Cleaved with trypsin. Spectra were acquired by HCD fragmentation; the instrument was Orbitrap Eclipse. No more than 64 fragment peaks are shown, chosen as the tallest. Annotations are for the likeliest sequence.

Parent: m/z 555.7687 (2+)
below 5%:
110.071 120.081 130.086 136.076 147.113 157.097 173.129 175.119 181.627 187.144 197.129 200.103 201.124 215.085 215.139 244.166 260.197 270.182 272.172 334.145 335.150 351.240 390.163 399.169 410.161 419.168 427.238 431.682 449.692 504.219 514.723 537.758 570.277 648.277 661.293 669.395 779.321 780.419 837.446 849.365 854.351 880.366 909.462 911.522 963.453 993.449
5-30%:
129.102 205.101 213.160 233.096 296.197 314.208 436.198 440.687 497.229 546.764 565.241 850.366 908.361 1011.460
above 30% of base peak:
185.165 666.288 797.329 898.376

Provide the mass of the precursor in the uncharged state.
Take the m/z, subtract 1.00728, multiply what remains by 2, and you get 1109.523 Da.

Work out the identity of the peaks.
m/z 175.119: y1
m/z 185.165: a2
m/z 187.144: int(LT-28)
m/z 197.129: int(LT-18)
m/z 205.101: int(TM-28)
m/z 213.160: b2
m/z 215.085: int(TM-18)
m/z 215.139: int(LT)
m/z 233.096: int(TM)
m/z 296.197: b3-18
m/z 314.208: b3
m/z 334.145: int(TMT)
m/z 335.150: y2
m/z 390.163: y6-18^2
m/z 399.169: y6^2
m/z 419.168: y3-17
m/z 427.238: b4-18
m/z 436.198: y3
m/z 440.687: y7-18^2
m/z 449.692: y7^2
m/z 497.229: y8-18^2
m/z 546.764: p-18^2
m/z 565.241: y4
m/z 648.277: y5-18
m/z 666.288: y5
m/z 779.321: y6-18
m/z 797.329: y6
m/z 880.366: y7-18
m/z 898.376: y7
m/z 993.449: y8-18
m/z 1011.460: y8

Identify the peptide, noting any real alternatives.
VLTMTETC[Carbamidomethyl]R
Posterior probability: 0.99

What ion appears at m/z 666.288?
The peak at m/z 666.288 is the ion y5, which here means the last 5 residues (TETCR), charge 1+.